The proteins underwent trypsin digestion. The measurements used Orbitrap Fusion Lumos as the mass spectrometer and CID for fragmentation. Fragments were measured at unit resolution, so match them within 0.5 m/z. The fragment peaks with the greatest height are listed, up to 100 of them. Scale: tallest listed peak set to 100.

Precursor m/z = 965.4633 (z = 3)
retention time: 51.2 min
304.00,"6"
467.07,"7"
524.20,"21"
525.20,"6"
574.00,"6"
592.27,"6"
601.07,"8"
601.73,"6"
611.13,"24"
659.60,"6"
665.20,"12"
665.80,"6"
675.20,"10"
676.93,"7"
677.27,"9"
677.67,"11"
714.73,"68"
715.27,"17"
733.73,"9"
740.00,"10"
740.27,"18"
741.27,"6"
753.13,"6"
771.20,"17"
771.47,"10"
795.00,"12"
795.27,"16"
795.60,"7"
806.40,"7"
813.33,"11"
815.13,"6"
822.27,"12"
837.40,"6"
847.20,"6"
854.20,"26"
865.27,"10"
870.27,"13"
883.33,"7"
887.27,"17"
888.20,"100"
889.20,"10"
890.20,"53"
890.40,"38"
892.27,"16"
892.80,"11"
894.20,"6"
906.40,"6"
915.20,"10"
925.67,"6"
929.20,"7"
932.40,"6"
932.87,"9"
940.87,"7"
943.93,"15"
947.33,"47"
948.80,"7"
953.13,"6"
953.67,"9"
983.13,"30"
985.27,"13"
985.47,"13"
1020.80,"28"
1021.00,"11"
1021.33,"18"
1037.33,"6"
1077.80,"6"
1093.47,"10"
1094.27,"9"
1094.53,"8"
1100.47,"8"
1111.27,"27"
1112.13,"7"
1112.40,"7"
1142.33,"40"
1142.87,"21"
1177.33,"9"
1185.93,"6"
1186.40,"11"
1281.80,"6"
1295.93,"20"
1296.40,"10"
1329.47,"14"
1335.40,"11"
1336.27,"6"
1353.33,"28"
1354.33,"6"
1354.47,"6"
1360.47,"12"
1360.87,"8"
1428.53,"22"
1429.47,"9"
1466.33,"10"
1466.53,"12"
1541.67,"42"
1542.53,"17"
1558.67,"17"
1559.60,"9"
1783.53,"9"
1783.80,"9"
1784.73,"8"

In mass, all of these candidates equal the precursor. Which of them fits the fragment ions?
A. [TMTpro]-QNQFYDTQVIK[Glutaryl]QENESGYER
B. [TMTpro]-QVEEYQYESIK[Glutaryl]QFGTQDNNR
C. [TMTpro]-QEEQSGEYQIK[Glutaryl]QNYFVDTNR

Choose A, [TMTpro]-QNQFYDTQVIK[Glutaryl]QENESGYER. Ion matches (b and y): 29 for A, 2 for B and 3 for C.

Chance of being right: 0.90
Annotated peaks: 304.00 is y2; 467.07 is y3; 524.20 is y4; 525.20 is y4 iso1; 611.13 is y5; 675.20 is b3; 677.67 is y10 2+; 714.73 is b9 2+; 733.73 is y11 2+; 740.27 is y6; 741.27 is y6 iso1; 771.20 is b10 2+; 822.27 is b4; 847.20 is y13 2+; 854.20 is y7; 883.33 is b11-H2O 2+; 892.27 is b11 2+; 947.33 is b12-H2O 2+; 983.13 is y8; 985.47 is b5; 1020.80 is b13 2+; 1077.80 is b14 2+; 1100.47 is b6; 1111.27 is y9; 1112.13 is y9 iso1; 1142.33 is b15 2+; 1186.40 is b16 2+; 1295.93 is b18 2+; 1329.47 is b8; 1353.33 is y10; 1354.33 is y10 iso1; 1360.47 is b19 2+; 1428.53 is b9; 1429.47 is b9 iso1; 1466.53 is y11; 1541.67 is b10; 1542.53 is b10 iso1; 1783.80 is b11; 1784.73 is b11 iso1